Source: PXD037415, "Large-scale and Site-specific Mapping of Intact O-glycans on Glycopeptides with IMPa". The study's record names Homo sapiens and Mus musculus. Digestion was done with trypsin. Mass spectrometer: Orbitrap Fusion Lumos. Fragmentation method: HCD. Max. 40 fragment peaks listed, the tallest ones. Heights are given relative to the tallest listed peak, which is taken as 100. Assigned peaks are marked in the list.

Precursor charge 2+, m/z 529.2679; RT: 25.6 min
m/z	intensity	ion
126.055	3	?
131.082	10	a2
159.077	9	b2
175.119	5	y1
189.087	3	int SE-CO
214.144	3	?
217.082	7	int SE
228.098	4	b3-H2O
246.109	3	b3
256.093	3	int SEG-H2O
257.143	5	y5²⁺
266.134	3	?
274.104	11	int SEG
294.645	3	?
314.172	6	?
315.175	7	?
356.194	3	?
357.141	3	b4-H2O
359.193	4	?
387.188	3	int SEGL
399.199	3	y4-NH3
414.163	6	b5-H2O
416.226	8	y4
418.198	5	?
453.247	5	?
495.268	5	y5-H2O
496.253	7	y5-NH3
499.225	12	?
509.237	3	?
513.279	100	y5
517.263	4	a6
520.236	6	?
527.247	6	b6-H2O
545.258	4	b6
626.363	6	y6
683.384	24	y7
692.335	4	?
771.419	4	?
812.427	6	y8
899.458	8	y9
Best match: SASEGLPPGSR, probability 0.99
PTMs: none
Theoretical neutral mass: 1056.5200 Da
Mass error: +1.2 ppm
Share of listed intensity explained: 78%
Bond coverage: 7 of 10
Protein match: 2',3'-cyclic-nucleotide 3'-phosphodiesterase (Cnp, P16330)
Location: 317-327
Taxon: Mus musculus